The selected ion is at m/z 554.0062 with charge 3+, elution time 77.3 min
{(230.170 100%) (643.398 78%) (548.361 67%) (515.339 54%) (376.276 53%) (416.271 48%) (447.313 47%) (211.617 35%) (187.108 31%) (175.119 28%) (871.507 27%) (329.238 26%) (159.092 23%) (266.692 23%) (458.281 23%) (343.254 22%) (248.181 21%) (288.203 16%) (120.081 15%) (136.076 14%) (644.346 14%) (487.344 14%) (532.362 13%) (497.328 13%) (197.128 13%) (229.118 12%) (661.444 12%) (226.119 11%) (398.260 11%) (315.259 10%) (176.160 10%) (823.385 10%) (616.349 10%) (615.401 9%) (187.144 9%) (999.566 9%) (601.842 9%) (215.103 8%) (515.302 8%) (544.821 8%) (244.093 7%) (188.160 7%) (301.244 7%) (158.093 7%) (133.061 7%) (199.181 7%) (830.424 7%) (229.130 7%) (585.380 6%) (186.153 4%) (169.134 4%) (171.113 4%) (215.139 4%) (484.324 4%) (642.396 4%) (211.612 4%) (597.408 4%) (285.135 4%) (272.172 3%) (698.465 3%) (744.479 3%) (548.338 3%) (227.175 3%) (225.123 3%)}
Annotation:
187.108 → int(SV)
187.144 → int(LT-CO)
197.128 → int(LT-H2O)
215.139 → int(LT)
229.118 → int(LD)
230.170 → cleaved tag
244.093 → int(DQ)
301.244 → a1
329.238 → b1
376.276 → y1
398.260 → b2-H2O
416.271 → b2
447.313 → y2
487.344 → a3
497.328 → b3-H2O
515.339 → b3
548.361 → y3
615.401 → a4
643.398 → b4
661.444 → y4
871.507 → b6
999.566 → b7
ID: [+229.1629]-VSVQLDQLTAK[+229.1629] (99%)
Elemental formula: C68[13C]8H132N16[15N]2O22; Calculated mass: 1658.9973 Da; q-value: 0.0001; Source protein: Early endosome antigen 1 (Eea1, Q8BL66); Location: 686-696

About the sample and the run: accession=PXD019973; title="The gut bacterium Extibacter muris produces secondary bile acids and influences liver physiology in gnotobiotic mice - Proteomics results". The sample was taken from Mus musculus. The sample: material: liver. Digestion: trypsin. The spectra were recorded on Q Exactive HF.